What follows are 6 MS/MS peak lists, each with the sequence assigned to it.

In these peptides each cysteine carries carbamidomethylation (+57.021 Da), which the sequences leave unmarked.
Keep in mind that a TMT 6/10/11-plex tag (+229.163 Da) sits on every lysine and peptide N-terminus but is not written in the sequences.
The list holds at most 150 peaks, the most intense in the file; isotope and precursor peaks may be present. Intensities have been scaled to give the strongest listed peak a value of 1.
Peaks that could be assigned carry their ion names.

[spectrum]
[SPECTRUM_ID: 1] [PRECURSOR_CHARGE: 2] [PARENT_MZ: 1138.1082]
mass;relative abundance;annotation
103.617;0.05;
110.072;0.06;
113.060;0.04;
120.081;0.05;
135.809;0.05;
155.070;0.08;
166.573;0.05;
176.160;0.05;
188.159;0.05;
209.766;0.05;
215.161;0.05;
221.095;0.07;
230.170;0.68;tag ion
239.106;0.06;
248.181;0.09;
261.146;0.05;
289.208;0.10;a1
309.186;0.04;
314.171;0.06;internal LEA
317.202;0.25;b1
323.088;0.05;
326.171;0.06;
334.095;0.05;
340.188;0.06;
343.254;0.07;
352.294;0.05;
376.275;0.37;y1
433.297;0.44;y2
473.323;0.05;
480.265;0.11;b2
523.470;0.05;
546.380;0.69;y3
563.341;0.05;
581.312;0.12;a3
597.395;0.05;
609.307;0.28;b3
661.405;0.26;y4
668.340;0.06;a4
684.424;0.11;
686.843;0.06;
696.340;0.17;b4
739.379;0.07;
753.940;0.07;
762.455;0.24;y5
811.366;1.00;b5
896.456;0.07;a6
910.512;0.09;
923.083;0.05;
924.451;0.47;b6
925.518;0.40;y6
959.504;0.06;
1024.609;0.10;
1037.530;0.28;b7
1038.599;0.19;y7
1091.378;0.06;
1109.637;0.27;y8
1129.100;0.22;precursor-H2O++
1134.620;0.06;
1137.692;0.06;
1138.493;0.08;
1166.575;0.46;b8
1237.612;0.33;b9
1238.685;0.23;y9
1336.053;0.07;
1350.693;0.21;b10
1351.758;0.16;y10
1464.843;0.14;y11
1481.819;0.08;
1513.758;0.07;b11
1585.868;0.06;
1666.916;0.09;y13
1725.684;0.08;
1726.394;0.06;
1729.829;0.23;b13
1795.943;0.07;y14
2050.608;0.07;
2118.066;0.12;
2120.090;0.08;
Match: SYESDILEALYTDLGK
Confidence: almost certain, 99%
Calculated monoisotopic mass: 2274.2037 Da
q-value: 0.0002
Precursor neutral mass: 2274.202 Da
Residues the ladder does not order: none

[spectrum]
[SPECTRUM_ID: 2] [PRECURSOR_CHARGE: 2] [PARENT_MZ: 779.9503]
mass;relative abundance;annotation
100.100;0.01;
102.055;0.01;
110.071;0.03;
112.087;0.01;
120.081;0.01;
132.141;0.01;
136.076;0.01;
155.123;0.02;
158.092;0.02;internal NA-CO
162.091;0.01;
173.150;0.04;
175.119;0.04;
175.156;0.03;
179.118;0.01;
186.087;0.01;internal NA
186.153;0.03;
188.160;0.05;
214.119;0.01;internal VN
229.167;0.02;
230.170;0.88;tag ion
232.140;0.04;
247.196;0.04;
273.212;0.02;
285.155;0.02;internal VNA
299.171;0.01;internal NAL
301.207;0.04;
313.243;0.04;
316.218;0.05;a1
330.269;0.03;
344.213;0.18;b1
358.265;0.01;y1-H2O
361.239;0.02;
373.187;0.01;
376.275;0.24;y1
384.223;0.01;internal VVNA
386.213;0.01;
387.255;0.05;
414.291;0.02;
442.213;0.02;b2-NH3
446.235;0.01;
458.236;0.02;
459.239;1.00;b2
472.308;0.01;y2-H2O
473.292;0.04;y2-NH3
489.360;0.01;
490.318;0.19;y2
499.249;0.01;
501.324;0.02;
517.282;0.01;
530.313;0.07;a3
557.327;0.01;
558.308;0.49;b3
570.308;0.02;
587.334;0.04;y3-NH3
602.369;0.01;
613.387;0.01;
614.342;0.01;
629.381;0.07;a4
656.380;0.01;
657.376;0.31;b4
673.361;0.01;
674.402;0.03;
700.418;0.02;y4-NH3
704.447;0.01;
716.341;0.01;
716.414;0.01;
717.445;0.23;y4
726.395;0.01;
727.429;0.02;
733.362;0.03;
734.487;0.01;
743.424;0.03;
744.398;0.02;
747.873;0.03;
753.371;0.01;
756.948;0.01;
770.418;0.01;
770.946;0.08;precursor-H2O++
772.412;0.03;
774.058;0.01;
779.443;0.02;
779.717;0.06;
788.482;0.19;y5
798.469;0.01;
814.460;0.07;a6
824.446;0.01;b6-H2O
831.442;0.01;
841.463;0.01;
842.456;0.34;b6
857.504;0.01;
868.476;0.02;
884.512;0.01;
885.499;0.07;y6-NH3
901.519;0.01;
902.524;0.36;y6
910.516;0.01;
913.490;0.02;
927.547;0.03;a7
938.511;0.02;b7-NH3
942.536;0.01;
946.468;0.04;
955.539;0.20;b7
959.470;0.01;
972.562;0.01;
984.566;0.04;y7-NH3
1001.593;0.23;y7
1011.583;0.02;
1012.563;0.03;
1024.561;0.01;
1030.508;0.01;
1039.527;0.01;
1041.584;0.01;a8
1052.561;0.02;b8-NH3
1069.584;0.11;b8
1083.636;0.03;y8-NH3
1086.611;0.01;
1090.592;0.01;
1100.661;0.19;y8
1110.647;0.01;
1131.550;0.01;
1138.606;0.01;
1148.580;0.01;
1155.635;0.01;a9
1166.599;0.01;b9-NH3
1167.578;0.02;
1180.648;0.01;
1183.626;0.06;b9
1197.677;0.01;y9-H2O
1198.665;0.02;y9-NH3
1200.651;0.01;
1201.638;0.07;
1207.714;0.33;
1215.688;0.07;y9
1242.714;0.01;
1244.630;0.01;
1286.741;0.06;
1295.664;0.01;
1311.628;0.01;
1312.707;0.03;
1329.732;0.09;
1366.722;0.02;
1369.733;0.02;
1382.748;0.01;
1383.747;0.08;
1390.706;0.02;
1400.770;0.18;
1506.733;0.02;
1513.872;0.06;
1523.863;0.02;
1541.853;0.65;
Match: NDVVNALNNK
Confidence: almost certain, 99%
Calculated monoisotopic mass: 1557.8881 Da
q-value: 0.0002
Precursor neutral mass: 1557.886 Da
Residues the ladder does not order: none

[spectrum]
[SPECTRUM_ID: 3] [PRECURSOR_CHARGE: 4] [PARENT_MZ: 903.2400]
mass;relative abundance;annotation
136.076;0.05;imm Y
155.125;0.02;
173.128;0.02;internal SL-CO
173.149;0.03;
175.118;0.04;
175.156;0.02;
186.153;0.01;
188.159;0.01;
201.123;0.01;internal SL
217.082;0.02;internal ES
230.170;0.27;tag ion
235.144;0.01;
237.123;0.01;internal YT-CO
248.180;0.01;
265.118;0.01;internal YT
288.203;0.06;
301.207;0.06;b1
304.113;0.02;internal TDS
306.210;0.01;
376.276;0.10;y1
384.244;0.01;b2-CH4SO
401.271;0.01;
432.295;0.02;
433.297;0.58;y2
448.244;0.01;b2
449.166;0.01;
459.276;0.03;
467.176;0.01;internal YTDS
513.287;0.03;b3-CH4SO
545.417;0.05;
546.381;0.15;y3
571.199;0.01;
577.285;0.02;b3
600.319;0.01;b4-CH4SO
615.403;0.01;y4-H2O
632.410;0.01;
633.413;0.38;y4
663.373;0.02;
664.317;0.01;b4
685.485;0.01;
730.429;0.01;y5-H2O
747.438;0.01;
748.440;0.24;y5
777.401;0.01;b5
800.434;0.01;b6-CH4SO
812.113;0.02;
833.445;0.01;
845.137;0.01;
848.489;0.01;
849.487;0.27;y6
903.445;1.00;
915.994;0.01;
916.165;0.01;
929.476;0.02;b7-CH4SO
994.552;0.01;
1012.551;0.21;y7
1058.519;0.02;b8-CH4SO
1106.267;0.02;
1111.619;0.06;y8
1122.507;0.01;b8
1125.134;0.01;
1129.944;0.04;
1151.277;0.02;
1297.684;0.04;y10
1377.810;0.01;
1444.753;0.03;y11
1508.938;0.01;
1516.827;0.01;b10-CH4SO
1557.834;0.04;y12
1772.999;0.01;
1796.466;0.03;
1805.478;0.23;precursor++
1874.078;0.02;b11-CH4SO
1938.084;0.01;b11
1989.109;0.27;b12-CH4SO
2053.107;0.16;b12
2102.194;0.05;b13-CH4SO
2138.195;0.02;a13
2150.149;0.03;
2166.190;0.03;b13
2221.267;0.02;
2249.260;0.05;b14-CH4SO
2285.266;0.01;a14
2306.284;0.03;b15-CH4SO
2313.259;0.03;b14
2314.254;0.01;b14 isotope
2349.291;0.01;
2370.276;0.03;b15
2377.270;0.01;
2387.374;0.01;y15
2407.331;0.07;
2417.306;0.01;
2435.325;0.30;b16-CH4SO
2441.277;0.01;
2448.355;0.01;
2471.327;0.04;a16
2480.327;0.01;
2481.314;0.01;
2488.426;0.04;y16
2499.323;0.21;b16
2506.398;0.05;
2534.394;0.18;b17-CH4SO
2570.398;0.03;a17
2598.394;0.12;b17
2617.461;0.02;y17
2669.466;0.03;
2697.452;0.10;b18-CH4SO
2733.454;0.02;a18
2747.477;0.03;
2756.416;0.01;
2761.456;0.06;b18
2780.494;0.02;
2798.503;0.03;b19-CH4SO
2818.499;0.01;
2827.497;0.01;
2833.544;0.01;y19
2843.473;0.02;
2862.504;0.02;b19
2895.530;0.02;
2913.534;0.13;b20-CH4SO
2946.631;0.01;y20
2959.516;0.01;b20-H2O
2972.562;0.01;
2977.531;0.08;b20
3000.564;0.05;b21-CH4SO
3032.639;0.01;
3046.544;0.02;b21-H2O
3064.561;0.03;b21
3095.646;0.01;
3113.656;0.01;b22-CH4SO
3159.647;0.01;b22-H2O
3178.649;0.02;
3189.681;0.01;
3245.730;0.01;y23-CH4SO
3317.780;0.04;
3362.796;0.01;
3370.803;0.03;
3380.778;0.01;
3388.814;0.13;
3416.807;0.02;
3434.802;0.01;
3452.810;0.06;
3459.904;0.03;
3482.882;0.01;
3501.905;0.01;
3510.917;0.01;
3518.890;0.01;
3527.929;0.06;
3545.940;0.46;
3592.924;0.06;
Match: AM(ox)ESLSEETKKDIFGEVYTDSIGK
Confidence: almost certain, 99%
Calculated monoisotopic mass: 3608.9307 Da
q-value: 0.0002
Precursor neutral mass: 3608.931 Da
Residues the ladder does not order: S6-E7

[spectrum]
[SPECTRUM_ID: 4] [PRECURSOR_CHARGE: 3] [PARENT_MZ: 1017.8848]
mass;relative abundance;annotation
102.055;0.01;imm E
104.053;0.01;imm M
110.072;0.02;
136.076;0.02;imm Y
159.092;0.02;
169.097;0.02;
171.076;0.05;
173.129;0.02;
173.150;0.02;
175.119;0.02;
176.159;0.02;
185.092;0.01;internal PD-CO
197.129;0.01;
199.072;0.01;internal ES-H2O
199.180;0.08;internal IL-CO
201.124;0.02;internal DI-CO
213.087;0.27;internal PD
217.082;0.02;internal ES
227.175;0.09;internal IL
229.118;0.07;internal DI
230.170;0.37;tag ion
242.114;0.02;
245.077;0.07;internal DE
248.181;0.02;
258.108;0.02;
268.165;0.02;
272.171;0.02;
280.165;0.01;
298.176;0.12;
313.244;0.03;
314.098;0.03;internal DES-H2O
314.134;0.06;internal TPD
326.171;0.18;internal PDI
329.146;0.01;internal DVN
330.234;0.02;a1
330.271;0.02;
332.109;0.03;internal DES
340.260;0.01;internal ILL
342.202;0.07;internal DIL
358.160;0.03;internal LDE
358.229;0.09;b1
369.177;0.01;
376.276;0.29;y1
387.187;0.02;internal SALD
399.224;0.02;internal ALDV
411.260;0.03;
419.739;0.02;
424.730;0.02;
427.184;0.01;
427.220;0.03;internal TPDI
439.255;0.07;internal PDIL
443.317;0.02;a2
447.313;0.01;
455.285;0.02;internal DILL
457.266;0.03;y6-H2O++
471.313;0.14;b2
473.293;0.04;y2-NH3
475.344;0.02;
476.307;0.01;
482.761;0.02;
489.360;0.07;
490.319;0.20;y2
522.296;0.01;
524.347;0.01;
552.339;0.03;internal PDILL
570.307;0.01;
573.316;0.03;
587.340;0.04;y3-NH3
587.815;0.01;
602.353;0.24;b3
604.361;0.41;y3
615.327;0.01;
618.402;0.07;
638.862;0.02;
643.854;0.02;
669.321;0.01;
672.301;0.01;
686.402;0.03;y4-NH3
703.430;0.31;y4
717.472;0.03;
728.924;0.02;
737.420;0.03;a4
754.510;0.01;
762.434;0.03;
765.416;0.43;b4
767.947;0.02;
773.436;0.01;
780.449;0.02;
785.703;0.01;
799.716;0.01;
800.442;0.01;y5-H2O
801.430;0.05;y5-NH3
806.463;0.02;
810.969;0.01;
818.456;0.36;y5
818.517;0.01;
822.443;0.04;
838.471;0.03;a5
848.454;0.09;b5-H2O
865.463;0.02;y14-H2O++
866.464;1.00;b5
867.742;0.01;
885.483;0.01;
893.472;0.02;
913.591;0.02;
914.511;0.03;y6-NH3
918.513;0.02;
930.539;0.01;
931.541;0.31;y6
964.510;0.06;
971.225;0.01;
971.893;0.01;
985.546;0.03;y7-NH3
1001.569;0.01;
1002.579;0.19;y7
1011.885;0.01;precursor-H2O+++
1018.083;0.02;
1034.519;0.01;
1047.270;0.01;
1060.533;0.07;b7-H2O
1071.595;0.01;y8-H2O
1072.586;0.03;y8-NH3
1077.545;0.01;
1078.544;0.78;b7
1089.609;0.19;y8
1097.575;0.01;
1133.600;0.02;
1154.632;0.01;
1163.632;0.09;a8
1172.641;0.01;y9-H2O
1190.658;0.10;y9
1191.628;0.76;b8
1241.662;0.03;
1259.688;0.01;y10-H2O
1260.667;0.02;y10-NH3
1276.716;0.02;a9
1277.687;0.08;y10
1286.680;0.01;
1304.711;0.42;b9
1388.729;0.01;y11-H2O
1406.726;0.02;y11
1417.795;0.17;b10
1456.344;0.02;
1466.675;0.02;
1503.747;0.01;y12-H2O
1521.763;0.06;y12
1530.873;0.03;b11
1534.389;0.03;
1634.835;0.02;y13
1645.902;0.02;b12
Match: QLMYTPDILLLDESTSALDVNNK
Confidence: almost certain, 99%
Calculated monoisotopic mass: 3050.6251 Da
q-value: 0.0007
Taxon: Staphylococcus aureus
Precursor neutral mass: 3050.633 Da
Residues the ladder does not order: P6-D7

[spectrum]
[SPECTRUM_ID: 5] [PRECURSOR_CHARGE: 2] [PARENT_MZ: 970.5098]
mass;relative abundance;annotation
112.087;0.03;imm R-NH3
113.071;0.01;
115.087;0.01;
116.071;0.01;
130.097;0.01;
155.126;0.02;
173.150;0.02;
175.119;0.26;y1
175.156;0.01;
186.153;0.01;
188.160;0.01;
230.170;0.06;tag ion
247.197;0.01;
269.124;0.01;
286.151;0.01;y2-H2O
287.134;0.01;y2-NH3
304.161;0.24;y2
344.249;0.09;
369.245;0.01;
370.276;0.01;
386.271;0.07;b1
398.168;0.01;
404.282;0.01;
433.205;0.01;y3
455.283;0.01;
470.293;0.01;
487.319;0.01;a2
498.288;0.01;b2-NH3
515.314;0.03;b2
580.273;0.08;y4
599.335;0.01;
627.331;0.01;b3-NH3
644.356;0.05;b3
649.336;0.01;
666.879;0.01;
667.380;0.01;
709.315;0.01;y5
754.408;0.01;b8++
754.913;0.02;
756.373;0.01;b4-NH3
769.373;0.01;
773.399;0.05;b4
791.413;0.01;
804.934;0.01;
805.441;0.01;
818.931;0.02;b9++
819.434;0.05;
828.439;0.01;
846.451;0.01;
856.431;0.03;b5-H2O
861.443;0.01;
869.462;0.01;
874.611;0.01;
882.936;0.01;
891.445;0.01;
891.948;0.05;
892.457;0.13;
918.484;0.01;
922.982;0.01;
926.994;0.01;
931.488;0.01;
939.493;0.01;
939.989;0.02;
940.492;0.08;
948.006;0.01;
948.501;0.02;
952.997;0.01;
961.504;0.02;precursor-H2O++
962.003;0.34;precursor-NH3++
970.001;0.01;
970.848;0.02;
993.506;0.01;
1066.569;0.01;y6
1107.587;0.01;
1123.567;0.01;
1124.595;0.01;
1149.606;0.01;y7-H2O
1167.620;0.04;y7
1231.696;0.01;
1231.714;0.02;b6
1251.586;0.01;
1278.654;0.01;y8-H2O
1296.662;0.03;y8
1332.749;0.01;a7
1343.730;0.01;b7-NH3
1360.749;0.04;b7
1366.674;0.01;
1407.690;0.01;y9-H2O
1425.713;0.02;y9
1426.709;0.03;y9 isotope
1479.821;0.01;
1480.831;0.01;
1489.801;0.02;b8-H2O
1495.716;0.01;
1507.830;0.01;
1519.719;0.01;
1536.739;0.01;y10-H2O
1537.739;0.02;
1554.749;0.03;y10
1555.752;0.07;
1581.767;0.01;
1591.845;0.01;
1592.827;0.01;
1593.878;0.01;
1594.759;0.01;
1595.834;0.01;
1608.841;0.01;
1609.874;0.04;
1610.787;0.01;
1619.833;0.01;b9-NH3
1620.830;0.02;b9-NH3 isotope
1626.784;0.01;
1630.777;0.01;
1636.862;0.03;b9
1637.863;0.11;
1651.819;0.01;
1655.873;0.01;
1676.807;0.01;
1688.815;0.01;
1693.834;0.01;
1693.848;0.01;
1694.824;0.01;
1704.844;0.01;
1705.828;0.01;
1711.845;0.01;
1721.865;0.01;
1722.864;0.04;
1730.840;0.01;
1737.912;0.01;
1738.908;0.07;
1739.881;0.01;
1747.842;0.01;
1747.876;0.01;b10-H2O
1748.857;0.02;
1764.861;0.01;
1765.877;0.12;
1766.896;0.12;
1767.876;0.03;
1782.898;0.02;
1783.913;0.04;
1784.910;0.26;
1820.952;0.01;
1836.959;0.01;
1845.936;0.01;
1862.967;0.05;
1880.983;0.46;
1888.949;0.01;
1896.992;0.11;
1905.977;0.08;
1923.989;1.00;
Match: REEETKEFEER
Confidence: almost certain, 99%
Calculated monoisotopic mass: 1939.0053 Da
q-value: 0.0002
Taxon: Staphylococcus aureus
Precursor neutral mass: 1939.005 Da
Residues the ladder does not order: none

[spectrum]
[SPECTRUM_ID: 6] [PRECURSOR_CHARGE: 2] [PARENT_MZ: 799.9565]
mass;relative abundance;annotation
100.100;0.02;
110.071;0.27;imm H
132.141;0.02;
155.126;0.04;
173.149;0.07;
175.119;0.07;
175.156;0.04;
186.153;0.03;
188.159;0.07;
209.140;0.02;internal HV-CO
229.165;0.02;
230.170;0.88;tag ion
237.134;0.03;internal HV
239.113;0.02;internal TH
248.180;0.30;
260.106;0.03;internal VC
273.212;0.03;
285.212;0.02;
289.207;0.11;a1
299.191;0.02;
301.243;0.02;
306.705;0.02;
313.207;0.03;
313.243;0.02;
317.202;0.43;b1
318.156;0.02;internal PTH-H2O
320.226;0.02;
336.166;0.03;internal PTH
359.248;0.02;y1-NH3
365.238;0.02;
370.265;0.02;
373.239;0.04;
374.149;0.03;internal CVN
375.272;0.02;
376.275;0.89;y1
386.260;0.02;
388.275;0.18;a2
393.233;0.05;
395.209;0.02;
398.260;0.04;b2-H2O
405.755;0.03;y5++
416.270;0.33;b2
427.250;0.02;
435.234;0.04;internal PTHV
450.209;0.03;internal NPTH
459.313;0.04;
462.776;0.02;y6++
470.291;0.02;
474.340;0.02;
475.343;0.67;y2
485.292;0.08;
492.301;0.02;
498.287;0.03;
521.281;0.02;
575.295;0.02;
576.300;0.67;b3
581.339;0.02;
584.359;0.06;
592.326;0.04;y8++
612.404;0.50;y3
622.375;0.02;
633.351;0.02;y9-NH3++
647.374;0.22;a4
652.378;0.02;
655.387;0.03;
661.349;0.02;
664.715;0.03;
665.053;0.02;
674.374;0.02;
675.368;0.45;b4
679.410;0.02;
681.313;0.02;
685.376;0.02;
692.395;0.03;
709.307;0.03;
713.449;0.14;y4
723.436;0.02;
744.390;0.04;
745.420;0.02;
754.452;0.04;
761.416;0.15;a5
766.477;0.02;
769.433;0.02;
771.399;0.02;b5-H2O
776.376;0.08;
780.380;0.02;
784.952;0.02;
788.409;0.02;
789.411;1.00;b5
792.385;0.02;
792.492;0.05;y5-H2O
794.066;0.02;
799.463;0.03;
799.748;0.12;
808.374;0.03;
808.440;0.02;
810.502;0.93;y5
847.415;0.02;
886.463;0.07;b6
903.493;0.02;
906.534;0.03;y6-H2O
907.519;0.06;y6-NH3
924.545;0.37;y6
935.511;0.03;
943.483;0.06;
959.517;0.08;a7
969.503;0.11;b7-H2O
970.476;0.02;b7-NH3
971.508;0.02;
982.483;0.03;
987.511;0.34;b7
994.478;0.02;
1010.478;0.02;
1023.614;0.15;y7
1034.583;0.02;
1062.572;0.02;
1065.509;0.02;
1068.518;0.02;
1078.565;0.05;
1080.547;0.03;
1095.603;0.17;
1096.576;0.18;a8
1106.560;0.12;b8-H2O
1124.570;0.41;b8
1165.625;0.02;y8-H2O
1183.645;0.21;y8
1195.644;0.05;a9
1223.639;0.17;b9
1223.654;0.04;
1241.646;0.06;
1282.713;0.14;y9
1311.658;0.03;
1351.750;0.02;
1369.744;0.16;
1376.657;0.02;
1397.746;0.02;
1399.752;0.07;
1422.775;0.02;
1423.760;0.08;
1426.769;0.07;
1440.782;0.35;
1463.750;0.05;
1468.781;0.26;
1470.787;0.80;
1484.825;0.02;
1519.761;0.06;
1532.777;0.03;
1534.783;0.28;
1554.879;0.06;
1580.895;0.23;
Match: SVCVNPTHVK
Confidence: almost certain, 99%
Calculated monoisotopic mass: 1597.9016 Da
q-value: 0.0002
Precursor neutral mass: 1597.898 Da
Residues the ladder does not order: none

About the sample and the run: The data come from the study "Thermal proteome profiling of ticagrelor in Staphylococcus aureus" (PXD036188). The sample originates from Staphylococcus aureus. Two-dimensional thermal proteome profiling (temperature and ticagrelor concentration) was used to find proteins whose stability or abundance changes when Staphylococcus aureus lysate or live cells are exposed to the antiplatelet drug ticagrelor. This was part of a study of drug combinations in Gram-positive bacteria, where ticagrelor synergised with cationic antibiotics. Enzyme: trypsin. What were the spectra measured on? Q Exactive.